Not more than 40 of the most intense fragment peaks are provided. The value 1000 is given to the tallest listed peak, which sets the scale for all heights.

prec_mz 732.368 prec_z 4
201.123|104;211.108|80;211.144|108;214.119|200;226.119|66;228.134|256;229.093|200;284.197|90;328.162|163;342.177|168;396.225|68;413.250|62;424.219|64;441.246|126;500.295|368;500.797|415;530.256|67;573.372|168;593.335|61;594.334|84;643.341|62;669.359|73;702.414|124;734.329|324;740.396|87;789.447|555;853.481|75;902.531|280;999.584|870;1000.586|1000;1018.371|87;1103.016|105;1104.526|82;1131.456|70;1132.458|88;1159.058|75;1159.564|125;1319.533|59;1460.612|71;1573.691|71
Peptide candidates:
- AVLNNVIFC[+57.0215]HQEDSNWPLSEGK[+57.0215]ALK, 35%
- another sequence or form, 65%
Neutral mass: 2925.443 Da
Fragment matches: y9 M+1 1000.586 | y9 999.584 | y7 789.447 | y9^2 M+1 500.797 | y9^2 500.295 | y8 902.531 | y5 573.372 | int LNN 342.177 | int NNV 328.162 | int VLNN 441.246 | y6 702.414 | b3 284.197 | int PLSEGK[+57.0215] 669.359 | y10^2 593.335

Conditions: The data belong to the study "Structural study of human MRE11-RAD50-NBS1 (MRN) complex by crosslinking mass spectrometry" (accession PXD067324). Origin (species): Homo sapiens. Sample conditions: material: purified recombinant MRN complex with ATM and DNA; strain: Expi293F (expression host); treatment: BS3 crosslinking with 80 bp dsDNA, ATP and ATM; extract: in-gel trypsin digest. Digestion protease: trypsin. The mass spectrometer was Orbitrap Exploris 480. The software merged each recognised isotope cluster into one peak at charge 1.